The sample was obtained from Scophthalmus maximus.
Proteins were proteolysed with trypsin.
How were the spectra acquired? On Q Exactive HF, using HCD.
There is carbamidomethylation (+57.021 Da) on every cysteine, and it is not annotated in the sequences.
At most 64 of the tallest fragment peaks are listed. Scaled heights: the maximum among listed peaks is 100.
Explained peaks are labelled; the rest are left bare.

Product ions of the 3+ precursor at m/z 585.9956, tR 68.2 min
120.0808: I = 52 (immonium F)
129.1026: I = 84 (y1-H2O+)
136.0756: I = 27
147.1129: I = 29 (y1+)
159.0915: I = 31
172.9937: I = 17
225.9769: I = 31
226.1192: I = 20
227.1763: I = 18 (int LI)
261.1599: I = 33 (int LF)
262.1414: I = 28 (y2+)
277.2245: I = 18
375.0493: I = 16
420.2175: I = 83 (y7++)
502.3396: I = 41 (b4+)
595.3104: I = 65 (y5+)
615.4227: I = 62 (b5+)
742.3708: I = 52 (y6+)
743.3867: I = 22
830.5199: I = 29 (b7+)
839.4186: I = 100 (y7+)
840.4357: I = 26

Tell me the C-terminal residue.
Lysine, i.e. K.

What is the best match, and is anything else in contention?
KLFLITNSPFSFVDK (99%)

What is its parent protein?
Uncharacterized protein (F2P81_010996, A0A6A4SX48), residues 1455 to 1469; it is shared, with other genes numbering 2.